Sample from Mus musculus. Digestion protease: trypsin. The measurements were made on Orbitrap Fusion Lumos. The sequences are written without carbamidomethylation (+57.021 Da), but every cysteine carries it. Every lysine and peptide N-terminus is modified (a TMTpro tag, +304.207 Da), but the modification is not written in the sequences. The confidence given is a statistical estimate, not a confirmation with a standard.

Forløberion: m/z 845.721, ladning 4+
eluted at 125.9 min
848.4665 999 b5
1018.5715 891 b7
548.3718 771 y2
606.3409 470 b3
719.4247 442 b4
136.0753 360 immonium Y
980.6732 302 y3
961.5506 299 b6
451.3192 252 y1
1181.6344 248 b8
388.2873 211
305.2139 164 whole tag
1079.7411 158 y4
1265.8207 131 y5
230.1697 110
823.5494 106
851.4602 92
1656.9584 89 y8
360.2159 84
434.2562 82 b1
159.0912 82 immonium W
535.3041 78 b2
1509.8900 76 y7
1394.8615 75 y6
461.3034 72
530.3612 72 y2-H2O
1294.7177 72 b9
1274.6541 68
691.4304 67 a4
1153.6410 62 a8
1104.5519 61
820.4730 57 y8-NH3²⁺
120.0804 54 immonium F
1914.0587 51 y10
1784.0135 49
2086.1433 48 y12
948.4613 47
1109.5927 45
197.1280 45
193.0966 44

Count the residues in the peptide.
Residues: 21.

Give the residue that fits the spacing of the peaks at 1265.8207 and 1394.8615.
The peaks are 129.0408 apart, matching glutamate (E) with residue mass 129.0426.

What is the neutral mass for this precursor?
The expression (m/z − 1.00728) × 4 evaluates to 3378.855 Da.

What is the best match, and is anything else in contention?
ETAIELGYLTAEQFDEWVKPK
Chance of being right: 99%
Probably co-isolated: TYDTYVGIGWLIPGMDK (3+, m/z 846.46): y5 851.4602, b5 948.4613, b7 1104.5519, b9 1274.6541